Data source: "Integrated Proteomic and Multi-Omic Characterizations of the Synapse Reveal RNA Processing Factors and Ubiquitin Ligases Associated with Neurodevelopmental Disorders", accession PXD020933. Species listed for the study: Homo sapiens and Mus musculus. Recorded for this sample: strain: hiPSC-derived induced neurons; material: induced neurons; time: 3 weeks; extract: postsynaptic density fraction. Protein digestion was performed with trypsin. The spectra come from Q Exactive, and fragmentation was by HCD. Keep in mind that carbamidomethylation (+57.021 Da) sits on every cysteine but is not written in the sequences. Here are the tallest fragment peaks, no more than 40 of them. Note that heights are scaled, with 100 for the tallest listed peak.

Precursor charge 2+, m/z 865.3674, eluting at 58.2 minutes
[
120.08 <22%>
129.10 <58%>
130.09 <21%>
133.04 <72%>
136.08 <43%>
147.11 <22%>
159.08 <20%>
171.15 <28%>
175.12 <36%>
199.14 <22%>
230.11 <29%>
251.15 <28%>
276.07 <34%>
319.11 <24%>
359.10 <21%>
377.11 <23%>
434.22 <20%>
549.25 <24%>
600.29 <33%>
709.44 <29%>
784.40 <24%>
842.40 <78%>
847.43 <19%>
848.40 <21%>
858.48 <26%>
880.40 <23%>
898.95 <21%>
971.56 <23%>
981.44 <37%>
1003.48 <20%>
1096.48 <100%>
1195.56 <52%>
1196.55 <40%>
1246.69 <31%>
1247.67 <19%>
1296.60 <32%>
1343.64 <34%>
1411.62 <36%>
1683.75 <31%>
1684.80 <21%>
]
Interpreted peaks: 147.11: y1 +K, 434.22: y4 +DTA, 549.25: y5 +D, 880.40: y7 +W(diox)L, 981.44: y8 +T, 1096.48: y9 +D, 1195.56: y10 +V, 1296.60: y11 +T, 1411.62: y12 +D, 159.08: b2 +SA, 319.11: b3 +C, 129.10: y1-18, 130.09: y1-17, 359.10: internal CDT-18, 377.11: internal CDT, 133.04: imm(C(cam))
Call: SACDTVDTW(diox)LDDTAK (85%)
Formula: C70H108N18O31S | Theoretical neutral mass: 1728.7149 Da | Mass error: +3.1 ppm | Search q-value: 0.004 | Neutral mass: 1728.720 Da | Stretches of unproven order: S1-A2, W9-L10, D12-A14